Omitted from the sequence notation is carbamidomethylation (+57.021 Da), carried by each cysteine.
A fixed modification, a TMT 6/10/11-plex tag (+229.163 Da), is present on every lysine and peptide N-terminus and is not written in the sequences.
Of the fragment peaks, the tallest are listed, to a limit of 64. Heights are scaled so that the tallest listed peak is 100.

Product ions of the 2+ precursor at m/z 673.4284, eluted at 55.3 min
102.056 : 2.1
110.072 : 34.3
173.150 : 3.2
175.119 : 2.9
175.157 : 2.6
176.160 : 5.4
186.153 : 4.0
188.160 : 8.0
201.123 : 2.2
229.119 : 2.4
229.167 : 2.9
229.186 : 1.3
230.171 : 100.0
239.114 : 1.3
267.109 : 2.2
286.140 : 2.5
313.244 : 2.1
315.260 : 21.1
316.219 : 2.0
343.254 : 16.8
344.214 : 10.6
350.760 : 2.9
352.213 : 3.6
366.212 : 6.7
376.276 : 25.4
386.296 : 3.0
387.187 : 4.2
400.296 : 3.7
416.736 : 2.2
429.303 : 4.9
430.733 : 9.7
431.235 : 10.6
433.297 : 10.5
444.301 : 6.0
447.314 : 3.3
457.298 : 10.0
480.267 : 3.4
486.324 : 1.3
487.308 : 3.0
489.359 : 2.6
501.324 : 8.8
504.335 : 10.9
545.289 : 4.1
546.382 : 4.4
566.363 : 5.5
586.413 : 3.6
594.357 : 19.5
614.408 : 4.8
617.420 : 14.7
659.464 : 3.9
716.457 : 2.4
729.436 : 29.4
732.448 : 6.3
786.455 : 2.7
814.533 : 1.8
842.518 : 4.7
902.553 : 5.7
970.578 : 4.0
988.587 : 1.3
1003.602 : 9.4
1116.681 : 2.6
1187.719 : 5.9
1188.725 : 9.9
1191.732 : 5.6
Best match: ITGLDLQK
Reliability: 99%
Calculated mass: 1344.8382 Da; Intensity explained: 54%; Bonds covered: 7 of 7; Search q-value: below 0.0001; From protein: Small ribosomal subunit protein mS22 (Mrps22, Q9CXW2); Protein positions: 81-88; Species: Mus musculus; Precursor neutral mass: 1344.842 Da
Interpreted peaks: 230.171 = tag ion; 286.140 = internal GLD; 315.260 = a1; 343.254 = b1; 376.276 = y1; 387.187 = internal TGLD; 444.301 = b2; 486.324 = y2-H2O; 487.308 = y2-NH3; 501.324 = b3; 504.335 = y2; 586.413 = a4; 614.408 = b4; 617.420 = y3; 729.436 = b5; 732.448 = y4; 842.518 = b6; 902.553 = y6; 970.578 = b7; 1003.602 = y7

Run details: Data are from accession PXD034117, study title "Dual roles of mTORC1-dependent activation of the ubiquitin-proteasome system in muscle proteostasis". Sample organism: Mus musculus. Sample details: material: skeletal muscle. The protease here was trypsin. Instrument: Q Exactive HF.